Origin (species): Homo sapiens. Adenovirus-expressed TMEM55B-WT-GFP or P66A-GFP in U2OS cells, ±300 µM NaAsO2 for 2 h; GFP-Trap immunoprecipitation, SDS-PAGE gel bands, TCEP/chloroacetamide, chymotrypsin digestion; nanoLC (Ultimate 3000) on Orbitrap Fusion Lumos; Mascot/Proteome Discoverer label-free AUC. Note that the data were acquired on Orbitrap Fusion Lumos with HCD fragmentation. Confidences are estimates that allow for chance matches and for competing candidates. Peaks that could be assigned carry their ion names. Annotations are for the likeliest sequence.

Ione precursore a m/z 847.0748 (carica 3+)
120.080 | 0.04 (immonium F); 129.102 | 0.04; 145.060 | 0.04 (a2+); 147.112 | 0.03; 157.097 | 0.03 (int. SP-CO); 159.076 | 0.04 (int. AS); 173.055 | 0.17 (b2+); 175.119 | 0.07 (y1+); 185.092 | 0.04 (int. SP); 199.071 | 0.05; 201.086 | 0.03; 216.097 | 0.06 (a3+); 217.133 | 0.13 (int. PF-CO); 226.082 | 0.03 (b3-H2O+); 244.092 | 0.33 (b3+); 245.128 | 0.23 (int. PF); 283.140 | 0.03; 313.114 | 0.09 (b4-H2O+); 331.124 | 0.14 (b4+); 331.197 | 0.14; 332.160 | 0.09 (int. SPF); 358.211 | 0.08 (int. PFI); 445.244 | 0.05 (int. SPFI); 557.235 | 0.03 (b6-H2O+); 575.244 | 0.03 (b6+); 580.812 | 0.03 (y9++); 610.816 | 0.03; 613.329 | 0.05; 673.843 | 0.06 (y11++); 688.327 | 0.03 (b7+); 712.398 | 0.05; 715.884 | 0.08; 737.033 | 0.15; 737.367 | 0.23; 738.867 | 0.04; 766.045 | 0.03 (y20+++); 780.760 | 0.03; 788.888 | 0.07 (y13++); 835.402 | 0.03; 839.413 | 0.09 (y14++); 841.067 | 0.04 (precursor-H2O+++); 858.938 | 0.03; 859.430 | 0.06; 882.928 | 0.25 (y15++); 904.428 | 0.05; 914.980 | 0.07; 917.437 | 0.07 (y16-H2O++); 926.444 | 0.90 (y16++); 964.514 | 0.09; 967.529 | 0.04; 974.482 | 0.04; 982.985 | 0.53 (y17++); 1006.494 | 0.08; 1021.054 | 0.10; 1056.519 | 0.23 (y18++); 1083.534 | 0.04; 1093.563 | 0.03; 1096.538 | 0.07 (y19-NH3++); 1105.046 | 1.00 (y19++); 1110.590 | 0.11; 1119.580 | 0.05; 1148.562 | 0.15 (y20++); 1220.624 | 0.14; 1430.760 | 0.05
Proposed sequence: DGASPFISSTTEGENFEQTPLRR (confidence 99%)
Precursor error: +1.5 ppm | Intensity explained: 73% | Backbone bonds with an ion: 12 of 22 | Taxon: Homo sapiens